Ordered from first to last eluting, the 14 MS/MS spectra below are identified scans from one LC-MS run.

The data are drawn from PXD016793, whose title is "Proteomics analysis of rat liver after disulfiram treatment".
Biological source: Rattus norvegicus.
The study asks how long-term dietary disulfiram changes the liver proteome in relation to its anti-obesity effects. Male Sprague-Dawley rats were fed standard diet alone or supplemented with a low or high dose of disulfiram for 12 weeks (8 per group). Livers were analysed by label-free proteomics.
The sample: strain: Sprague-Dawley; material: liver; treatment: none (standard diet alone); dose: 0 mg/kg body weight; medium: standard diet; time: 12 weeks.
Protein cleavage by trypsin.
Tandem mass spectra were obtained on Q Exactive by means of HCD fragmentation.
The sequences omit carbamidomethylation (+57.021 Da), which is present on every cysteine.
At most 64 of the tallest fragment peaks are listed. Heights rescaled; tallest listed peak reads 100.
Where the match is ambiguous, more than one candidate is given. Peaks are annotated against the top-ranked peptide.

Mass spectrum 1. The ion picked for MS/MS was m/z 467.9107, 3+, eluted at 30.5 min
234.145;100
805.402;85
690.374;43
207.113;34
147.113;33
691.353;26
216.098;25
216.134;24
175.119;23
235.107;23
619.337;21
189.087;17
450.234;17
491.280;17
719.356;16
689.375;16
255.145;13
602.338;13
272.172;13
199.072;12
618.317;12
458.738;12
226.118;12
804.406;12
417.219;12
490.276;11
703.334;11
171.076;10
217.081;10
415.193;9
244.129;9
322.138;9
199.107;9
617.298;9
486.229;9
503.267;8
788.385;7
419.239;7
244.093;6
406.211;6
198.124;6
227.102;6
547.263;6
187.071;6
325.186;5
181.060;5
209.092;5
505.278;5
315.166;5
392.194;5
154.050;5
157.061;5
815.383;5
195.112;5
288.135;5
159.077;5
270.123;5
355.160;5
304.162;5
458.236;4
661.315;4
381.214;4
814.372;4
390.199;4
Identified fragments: y1 +K (147.113); y3 +NM (392.194); y4 +I (505.278); y5 +P (602.338); y7 +GE (788.385); b3 +REE (415.193); b4 +A (486.229); y8-17^2 (450.234); b4-17^2 (235.107); a4 (458.236)
Candidate: REEAKGEPINMK (confidence 90%)

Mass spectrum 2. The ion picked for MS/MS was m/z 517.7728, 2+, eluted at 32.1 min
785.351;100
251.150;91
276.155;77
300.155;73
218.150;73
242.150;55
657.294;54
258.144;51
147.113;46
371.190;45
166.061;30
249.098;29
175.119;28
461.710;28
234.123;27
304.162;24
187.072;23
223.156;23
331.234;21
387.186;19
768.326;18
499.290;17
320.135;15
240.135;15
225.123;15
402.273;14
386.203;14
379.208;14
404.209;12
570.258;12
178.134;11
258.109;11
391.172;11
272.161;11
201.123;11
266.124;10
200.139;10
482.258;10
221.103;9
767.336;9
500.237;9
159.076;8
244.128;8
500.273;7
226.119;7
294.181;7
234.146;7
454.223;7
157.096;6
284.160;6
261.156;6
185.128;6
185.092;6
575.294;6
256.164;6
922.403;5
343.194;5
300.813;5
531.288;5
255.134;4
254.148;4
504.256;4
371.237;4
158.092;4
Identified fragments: y1 +K (147.113); y2 +N (261.156); y5 +AAQ (531.288); b2 +[-17.0265]-QH (249.098); b3 +A (320.135); b4 +A (391.172); b5 +L (504.256); b6 +A (575.294); y2-17 (244.128); a2 (221.103)
Candidate: [-17.0265]-QHAALAAQNK (confidence 90%)

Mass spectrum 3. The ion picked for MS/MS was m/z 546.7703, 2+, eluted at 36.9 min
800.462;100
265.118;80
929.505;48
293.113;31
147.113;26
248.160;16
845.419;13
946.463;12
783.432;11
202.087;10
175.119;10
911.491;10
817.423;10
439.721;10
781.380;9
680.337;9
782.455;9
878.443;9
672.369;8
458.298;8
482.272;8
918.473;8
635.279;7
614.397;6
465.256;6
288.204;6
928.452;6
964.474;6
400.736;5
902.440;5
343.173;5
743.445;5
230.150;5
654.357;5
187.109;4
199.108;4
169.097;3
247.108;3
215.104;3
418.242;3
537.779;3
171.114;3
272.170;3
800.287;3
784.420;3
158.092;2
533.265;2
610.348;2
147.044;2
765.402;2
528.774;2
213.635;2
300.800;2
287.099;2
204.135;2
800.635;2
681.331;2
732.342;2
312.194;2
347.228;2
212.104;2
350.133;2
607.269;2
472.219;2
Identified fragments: y1 +R (175.119); y3 +KD (418.242); y4 +D (533.265); y5 +F (680.337); y6 +T (781.380); y7 +P (878.443); y7^2 (439.721); b2 +VD (215.104); y1-17 (158.092); a2 (187.109)
Candidate: VDPTFDKDR (confidence 90%)

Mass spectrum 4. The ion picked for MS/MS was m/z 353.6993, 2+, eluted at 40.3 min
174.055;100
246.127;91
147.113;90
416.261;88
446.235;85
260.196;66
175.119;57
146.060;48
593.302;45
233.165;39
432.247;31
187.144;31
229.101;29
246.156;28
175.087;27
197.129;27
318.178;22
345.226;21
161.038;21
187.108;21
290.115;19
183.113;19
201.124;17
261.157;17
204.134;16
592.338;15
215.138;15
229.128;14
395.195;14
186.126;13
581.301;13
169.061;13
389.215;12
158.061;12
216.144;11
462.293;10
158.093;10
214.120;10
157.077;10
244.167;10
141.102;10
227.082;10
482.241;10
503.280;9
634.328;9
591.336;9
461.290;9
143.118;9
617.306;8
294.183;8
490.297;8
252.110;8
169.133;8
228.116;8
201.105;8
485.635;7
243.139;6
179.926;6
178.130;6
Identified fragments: y1 +K (147.113); y2 +G (204.134); y7 (593.302); b2 +LF (261.157); b3 +G (318.178); b4 +A (389.215); b5 +G (446.235); y2-17 (187.108); a2 (233.165)
Candidate: LFGAGGGK (confidence 99%)

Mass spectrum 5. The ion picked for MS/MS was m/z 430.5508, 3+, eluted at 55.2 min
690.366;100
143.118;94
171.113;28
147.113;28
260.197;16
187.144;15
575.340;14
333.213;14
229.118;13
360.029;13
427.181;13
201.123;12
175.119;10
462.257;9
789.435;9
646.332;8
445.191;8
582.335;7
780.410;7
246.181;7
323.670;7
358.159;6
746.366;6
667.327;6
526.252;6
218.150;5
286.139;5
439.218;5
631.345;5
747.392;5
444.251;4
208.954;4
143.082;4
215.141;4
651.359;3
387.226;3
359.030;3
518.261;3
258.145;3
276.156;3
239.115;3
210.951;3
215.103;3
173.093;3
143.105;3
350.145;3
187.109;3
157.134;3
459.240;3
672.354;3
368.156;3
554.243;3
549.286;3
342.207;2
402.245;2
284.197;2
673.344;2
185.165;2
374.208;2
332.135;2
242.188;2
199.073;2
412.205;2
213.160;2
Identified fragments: y1 +K (147.113); y2 +E (276.156); y3 +Y (439.218); y4 +D (554.243); y5 +I (667.327); y6 +L (780.410); y7^2 +H (459.240); b2 +AA (143.082); y2-18 (258.145)
Candidate: AAETHLIDYEK (confidence 90%)

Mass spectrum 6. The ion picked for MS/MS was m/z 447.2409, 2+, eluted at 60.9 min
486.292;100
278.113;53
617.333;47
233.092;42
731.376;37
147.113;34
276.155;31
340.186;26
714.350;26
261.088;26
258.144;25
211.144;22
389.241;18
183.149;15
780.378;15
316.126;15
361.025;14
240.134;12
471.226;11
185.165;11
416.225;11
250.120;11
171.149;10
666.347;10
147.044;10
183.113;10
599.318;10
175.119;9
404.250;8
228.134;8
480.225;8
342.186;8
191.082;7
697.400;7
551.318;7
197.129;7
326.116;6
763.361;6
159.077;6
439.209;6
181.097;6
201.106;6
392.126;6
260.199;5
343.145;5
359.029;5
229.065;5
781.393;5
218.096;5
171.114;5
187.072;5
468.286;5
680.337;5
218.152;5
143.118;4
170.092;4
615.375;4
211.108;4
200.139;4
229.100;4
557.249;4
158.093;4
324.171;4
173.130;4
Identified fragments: y1 +K (147.113); y2 +I (260.199); y4 +SG (404.250); y5 +F (551.318); y6 +D (666.347); b2 +LN (228.134); y7-17 (763.361); b2-17 (211.108); a2 (200.139)
Candidate: LNDFSGIK (confidence 90%)
Apparently also in the isolation window: YNMPLEK (2+, m/z 447.72): y2 (276.155); b2 (278.113); y3 (389.241); y4 (486.292); y5 (617.333); y6 (731.376)

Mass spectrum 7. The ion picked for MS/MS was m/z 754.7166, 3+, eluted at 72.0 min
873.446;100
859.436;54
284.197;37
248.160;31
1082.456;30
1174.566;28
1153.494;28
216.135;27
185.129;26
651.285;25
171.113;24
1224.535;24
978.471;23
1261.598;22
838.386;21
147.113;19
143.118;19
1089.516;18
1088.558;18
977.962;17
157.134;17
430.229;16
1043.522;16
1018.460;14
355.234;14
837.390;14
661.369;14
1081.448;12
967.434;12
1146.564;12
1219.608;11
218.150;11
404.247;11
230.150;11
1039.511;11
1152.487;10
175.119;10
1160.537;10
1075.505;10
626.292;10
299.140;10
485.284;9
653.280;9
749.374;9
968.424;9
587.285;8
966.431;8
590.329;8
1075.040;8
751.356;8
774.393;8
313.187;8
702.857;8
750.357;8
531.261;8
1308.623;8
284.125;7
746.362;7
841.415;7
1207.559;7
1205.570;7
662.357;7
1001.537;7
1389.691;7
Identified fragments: y1 +K (147.113); y2 +T (248.160); y4 +GV (404.247); y5 +W (590.329); y6 +A (661.369); y8 +PD (873.446); y9 +K (1001.537); y10 +S (1088.558); y11 +M (1219.608); y19^2 (1039.511); y20^2 +A (1075.040); b2 +IA (185.129); b5 +SGR (485.284); b8 +PYN (859.436); b8^2 (430.229); b10 +PS (1043.522); b11 +M (1174.566); b12 +S (1261.598); b13 +K (1389.691); y2-18 (230.150); y14-18^2 (750.357); a2 (157.134); a11 (1146.564); int. SK (216.135); int. PDA (284.125); int. SKP (313.187); int. PSMSK (531.261); int. PDAWGV (626.292)
Candidate: IASGRPYNPSMSKPDAWGVTK (confidence 99%)
Apparently also in the isolation window: GILAADESVGTM[+15.9949]GNR (2+, m/z 753.86): b2 (171.113); y1 (175.119); b3 (284.197); b4 (355.234); y6 (651.285); y8 (837.390); y9 (966.431); y11 (1152.487)

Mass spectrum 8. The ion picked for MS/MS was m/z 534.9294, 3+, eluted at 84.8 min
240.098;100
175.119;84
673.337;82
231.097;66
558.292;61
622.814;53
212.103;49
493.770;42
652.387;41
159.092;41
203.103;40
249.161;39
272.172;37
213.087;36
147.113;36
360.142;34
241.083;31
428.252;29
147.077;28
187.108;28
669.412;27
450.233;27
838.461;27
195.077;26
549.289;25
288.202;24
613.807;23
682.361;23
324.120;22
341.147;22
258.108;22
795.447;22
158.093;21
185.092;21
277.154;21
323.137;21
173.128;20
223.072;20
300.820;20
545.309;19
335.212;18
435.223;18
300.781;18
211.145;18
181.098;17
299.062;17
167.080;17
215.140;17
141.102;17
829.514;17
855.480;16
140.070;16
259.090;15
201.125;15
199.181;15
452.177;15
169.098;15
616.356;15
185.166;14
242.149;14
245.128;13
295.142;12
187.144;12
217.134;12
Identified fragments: y1 +R (175.119); y2 +P (272.172); y6 (669.412); y6^2 (335.212); y7^2 +W (428.252); y8^2 +M (493.770); y9^2 +E (558.292); y10^2 +E (622.814); y11^2 +T (673.337); b2 +EQ (258.108); y1-17 (158.093); y6-17 (652.387); y7-17 (838.461); y9-18^2 (549.289); y10-18^2 (613.807); b2-18 (240.098); b2-17 (241.083); b3-18 (341.147); int. TE-28 (203.103); int. TE-18 (213.087); int. TE (231.097); int. GAL (242.149); int. EE (259.090); int. TEE (360.142); immonium W (159.092)
Candidate: EQTEEMWGALRPR (confidence 99%)

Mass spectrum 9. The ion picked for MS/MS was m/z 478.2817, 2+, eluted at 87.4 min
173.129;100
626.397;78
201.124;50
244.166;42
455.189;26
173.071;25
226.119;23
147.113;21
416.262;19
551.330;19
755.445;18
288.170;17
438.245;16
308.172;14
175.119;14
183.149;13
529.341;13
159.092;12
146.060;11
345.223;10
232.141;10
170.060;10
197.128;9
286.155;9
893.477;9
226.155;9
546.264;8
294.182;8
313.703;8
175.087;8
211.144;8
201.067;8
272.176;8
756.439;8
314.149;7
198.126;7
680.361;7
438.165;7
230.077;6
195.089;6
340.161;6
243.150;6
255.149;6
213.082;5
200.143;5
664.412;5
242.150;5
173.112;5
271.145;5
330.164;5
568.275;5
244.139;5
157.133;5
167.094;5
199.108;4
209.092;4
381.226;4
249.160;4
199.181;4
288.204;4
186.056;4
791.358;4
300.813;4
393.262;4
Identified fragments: y1 +R (175.119); y2 +G (232.141); y3 +L (345.223); y4 +A (416.262); y5 +L (529.341); y6 +P (626.397); y6^2 (313.703); y7 +E (755.445); b2 +SL (201.124); b3 +E (330.164); a2 (173.129); int. PL-28 (183.149); int. PL (211.144); int. ALG (242.150)
Candidate: SLEPLALGR (confidence 99%)

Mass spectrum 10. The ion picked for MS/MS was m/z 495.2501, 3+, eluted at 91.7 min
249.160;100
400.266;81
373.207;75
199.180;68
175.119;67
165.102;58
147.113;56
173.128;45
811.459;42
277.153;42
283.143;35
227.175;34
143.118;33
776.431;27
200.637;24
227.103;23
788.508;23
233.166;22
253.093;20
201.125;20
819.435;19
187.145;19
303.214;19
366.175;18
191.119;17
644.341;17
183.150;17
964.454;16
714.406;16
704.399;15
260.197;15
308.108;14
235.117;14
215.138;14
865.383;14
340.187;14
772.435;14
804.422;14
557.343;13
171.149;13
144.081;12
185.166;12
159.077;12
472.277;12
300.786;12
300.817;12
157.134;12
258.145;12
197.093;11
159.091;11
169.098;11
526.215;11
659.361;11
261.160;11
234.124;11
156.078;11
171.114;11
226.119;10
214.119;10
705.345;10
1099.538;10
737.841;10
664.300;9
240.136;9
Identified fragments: y1 +K (147.113); y3 +PE (373.207); y4 +V (472.277); y6 +LE (714.406); y7 +P (811.459); b2 +FC (308.108); y2-18 (258.145)
Candidate: FCLDHPLEVPEK (confidence 90%)

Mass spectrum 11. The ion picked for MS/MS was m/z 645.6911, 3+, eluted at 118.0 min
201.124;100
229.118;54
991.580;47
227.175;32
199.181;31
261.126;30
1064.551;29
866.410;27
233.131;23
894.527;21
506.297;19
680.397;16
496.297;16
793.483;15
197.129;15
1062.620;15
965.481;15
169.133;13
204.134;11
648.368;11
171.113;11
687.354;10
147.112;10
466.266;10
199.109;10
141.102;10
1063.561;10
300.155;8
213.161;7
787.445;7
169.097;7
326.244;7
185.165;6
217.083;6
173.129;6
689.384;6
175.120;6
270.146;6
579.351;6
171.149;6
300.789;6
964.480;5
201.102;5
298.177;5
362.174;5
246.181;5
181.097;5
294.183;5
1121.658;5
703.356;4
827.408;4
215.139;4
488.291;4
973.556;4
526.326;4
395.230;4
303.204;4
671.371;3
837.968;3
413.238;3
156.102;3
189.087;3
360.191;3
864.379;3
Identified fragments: y1 +K (147.112); y2 +V (246.181); y4 +PY (506.297); y9 (1121.658); y13^2 (787.445); y14^2 +T (837.968); b2 +M[+15.9949]L (261.126); b3 +T (362.174); b2-64 (197.129); b3-64 (298.177); b4-64 (395.230); a2 (233.131)
Candidate: M[+15.9949]LTPAFHFNILKPYVK (confidence 90%)
Apparently also in the isolation window: DIAPTLTLYVGK (2+, m/z 645.87): y2 (204.134); b2 (229.118); b3 (300.155); y3 (303.204); y4 (466.266); y5 (579.351); y6 (680.397); y7 (793.483); y8 (894.527); y9 (991.580); y10 (1062.620)

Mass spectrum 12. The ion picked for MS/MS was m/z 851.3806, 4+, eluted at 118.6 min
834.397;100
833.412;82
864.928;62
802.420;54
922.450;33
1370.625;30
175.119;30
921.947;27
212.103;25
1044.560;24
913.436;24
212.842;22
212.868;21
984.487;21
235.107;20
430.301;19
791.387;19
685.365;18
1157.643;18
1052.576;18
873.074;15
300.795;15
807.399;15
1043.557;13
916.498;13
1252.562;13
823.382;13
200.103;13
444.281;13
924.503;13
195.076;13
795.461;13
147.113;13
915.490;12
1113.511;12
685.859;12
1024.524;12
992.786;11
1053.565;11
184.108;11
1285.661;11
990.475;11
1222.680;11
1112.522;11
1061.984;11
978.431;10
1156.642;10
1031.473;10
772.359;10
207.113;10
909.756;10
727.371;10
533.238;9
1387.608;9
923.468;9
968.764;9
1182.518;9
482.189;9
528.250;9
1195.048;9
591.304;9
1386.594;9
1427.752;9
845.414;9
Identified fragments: y1 +R (175.119); y11^2 (685.365); y14^2 +PFD (864.928); y15^2 +N (921.947); y16^2 +H (990.475); y18^2 +DM (1113.511); y19^2 +Y (1195.048); y23^3 (968.764); b2 +NP (212.103); y13-18^2 (807.399); y15-17^2 (913.436); b2-17 (195.076); b5-17 (482.189); a2 (184.108); y15^2 M+1 (922.450)
Candidate: NPTDACQLNYDMHNPFDICAASYRPIYR (confidence 90%)
Apparently also in the isolation window: KNNFSDTGNFGFGIQEHIDLGIK (3+, m/z 851.09): y1 (147.113); y4 (430.301); b9 (978.431); y9 (1052.576); b11 (1182.518); y11 (1222.680)

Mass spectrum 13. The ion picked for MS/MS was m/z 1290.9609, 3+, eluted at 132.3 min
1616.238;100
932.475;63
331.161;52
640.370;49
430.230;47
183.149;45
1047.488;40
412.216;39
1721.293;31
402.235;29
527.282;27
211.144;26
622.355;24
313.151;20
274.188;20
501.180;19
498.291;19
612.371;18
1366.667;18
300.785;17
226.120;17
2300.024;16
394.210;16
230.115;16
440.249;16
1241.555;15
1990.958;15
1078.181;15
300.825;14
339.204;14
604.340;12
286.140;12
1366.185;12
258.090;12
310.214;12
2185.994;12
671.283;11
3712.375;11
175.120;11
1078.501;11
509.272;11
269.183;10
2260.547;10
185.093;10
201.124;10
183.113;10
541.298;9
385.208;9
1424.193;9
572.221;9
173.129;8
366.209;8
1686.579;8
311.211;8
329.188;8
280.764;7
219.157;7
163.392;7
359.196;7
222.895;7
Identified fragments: y1 +R (175.120); y2 +V (274.188); y8 (932.475); y9 +D (1047.488); y17 (1990.958); y24^2 (1366.185); y29^2 (1616.238); y31^2 +PI (1721.293); b2 +VT (201.124); b4 +TG (359.196); b5 +A (430.230); b6 +P (527.282); b7 +I (640.370); b2-18 (183.113); b5-18 (412.216); b6-18 (509.272); b7-18 (622.355); a2 (173.129); a5 (402.235); a7 (612.371); int. PI-28 (183.149); int. PI (211.144); int. GAP (226.120); int. TGA (230.115); int. PC (258.090); int. DAV (286.140); int. TTGA (331.161); int. GAPI (339.204); int. DAVV (385.208); int. PCGAD (501.180)
Candidate: VTTGAPIPCGADAVVQVEDTELIRESDDGTEELEVR (confidence 90%)

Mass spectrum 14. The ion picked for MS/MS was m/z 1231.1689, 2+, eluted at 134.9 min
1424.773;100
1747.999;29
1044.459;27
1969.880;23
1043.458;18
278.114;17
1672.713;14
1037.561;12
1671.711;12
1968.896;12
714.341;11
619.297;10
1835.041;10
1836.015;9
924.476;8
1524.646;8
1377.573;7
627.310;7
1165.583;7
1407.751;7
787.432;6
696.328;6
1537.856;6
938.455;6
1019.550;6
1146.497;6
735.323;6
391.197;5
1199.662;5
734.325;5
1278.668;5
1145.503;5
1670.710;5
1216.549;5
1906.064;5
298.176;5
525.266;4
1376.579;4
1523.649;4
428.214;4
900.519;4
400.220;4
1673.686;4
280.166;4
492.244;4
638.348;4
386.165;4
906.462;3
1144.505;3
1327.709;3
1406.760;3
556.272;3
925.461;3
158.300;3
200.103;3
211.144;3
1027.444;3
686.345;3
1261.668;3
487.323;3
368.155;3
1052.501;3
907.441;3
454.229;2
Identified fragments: y4 (487.323); y7 +NAD (787.432); y8 +I (900.519); y11 +GEI (1199.662); y13 +GA (1327.709); y14 +P (1424.773); y15 +I (1537.856); y17 +PL (1747.999); y18 +S (1835.041); y19 +A (1906.064); b5 (428.214); b6 +Q (556.272); b7 +A (627.310); b8 +S (714.341); b10 +PL (924.476); b11 +I (1037.561); y14-18 (1406.760); y14-17 (1407.751); b8-18 (696.328); b10-18 (906.462); b11-18 (1019.550); a5 (400.220); a8 (686.345); int. AQ (200.103); int. PL (211.144); int. SPL-18 (280.166); int. SPL (298.176); int. EGAQ (386.165); int. PGAGEI (525.266)
Candidate: GIEGAQASPLIPGAGEIINADNIIK (confidence 90%)